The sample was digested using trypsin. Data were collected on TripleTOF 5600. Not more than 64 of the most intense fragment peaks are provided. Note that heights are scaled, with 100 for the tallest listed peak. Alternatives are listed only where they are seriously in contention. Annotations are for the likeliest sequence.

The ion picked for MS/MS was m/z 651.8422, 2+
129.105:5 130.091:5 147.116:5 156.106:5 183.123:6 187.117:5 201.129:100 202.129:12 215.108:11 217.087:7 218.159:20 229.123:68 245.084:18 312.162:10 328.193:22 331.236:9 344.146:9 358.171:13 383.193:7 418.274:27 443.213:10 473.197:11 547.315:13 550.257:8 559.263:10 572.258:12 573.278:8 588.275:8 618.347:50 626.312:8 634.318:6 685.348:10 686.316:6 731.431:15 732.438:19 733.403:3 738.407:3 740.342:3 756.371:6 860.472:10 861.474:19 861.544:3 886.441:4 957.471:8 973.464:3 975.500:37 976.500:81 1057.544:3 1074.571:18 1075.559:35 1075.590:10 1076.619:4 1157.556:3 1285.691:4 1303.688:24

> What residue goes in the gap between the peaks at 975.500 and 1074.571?
The gap equals 99.071 and corresponds to valine (V), which has a residue mass of 99.068.

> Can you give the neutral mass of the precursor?
1301.670 Da, calculated as (m/z − 1.00728) × 2.

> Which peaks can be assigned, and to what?
618.347 y6 | 975.500 y9 | 418.274 y4 | 328.193 b3 | 1074.571 y10 | 731.431 y7 | 547.315 y5 | 572.258 b5 | 443.213 b4 | 860.472 y8 | 685.348 b6 | 331.236 y3 | 344.146 int. VDE | 957.471 y9-H2O | 756.371 b7 | 1057.544 y10-NH3

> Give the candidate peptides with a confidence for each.
DLVDEIAESLAK (near certain)

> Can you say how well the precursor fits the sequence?
The theoretical value, m/z 651.8430, yields a relative error of -1.2 ppm.

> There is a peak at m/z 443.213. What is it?
Assignment for m/z 443.213: b4, i.e. the first 4 residues (DLVD), charge 1+.

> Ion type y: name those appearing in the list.
y3, y4, y5, y6, y7, y8, y9 and y10.